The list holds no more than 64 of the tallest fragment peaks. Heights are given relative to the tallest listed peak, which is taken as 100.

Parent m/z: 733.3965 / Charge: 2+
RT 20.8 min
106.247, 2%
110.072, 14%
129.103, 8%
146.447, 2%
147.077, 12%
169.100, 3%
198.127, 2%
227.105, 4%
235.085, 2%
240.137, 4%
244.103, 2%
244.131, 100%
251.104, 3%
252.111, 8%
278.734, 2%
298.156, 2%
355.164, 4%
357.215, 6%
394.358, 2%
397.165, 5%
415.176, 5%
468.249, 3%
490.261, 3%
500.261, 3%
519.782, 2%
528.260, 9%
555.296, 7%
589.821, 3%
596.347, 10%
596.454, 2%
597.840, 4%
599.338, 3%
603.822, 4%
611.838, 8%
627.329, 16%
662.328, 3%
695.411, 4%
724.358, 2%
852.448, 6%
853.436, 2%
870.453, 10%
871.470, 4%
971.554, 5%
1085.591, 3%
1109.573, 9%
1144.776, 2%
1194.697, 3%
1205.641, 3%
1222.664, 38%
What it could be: {"HNYLVKDPAALPQ": "confident"}
Modifications: none | Precursor error: +4.0 ppm | Backbone bonds with an ion: 9 of 12 | Source protein: Acetolactate synthase (SAMN02745219_01101, A0A1M6E5D1) | Protein positions: 126-138 | Specificity: one end was not made by the enzyme
Ions assigned: immonium H at 110.07 | y1 at 147.08 | PA internal at 169.10 | y2-17 at 227.11 | b2-17 at 235.09 | PAA internal at 240.14 | y2 at 244.13 | b2 at 252.11 | DPAA internal at 355.16 | y3 at 357.22 | b3-18 at 397.17 | b3 at 415.18 | b9^2+ at 519.78 | b4 at 528.26 | b10^2+ at 555.30 | y6 at 596.35 | y11-17^2+ at 599.34 | b11^2+ at 611.84 | b5 at 627.33 | b7-18 at 852.45 | b7-17 at 853.44 | b7 at 870.45 | b10 at 1109.57 | b11-17 at 1205.64 | b11 at 1222.66

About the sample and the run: The sample under study is from Desulfofundulus sp. TPOSR. Experimental condition: strain: TPOSR (DSM 110707); genome: GCF_011393055.1; material: cells; treatment: methanol (20 mM) as electron donor; time: mid-exponential phase. The proteins were cleaved with trypsin. Run on Orbitrap Exploris 480, fragmented with HCD.